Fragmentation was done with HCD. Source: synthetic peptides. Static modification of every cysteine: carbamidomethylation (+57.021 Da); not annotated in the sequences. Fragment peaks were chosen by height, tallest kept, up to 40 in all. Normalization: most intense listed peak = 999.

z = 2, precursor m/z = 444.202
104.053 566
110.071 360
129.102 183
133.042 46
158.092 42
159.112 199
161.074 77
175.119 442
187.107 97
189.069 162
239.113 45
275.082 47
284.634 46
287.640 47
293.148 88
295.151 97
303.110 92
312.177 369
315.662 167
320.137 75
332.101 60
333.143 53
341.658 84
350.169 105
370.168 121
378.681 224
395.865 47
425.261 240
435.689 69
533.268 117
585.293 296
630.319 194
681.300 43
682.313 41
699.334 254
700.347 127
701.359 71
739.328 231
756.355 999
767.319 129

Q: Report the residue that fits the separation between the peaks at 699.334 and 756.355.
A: Delta = 57.021; match: glycine (G) (residue mass 57.021).

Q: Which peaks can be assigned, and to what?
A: 756.355 -> y6, 104.053 -> M immonium, 175.119 -> y1, 312.177 -> y2, 110.071 -> H immonium, 585.293 -> y4, 699.334 -> y5, 425.261 -> y3, 739.328 -> y6-17, 378.681 -> y6^2, 189.069 -> b2, 370.168 -> y6-17^2, 350.169 -> y5^2, 295.151 -> y2-17, 303.110 -> b3, 293.148 -> y4^2, 341.658 -> y5-17^2, 161.074 -> a2, 435.689 -> precursor-17^2, 332.101 -> int(GNC), 275.082 -> int(NC), 133.042 -> C(cam) immonium, 284.634 -> y4-17^2, 158.092 -> y1-17, 682.313 -> y5-17

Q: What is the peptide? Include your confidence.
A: MGNCLHR
P(correct): 99%
Next best: none

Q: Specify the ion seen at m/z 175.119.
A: mz=175.119; ion=y1; description=the last residue (R), charge 1+

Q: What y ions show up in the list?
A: y1, y2, y3, y4, y5 and y6.

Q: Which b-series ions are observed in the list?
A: b2 and b3.